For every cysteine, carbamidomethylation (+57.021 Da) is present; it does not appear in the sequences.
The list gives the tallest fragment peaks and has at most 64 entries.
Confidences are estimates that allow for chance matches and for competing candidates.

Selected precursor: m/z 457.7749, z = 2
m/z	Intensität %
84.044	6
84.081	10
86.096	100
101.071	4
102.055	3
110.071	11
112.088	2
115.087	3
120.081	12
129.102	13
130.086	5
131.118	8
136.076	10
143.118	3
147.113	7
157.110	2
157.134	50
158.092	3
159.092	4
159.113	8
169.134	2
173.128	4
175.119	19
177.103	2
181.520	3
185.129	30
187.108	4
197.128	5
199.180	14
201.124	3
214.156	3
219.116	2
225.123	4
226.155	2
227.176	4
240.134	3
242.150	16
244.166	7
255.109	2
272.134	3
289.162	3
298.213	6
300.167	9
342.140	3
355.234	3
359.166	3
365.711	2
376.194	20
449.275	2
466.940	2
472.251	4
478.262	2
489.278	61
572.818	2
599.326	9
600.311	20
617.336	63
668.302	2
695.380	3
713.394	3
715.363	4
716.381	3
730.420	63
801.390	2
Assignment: ALLQLSNR (prob. 99%)
Calculated monoisotopic mass: 913.5345 Da | Precursor error: +0.8 ppm | Share of listed intensity explained: 77% | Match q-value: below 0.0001 | Protein: Folate-binding protein YgfZ protein (TGME49_267560, S8EYW2) | Position in protein: 917-924 | Observed mass: 913.535 Da
Explained peaks:
84.044  Imm-Q-NH3
86.096  Imm-L/I
101.071  Imm-Q
112.088  Imm-R-NH3
157.110  y1-H2O
157.134  a2
158.092  y1-NH3
173.128  int(LS-CO)
175.119  y1
185.129  b2
199.180  int(LL-CO)
201.124  int(LS)
214.156  int(LQ-CO)
227.176  int(LL)
242.150  int(LQ)
272.134  y2-NH3
289.162  y2
298.213  b3
300.167  y5-H2O^2+
355.234  int(LLQ)
359.166  y3-NH3
365.711  y6^2+
376.194  y3
472.251  y4-NH3
489.278  y4
599.326  y5-H2O
600.311  y5-NH3
617.336  y5
713.394  y6-NH3
730.420  y6

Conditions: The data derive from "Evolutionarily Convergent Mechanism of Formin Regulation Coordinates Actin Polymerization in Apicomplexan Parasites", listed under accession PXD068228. Derived from Toxoplasma gondii ME49. Sample conditions: strain: ME49; extract: in-gel tryptic digest. Cleaved with trypsin. The measurements were made on Orbitrap Eclipse.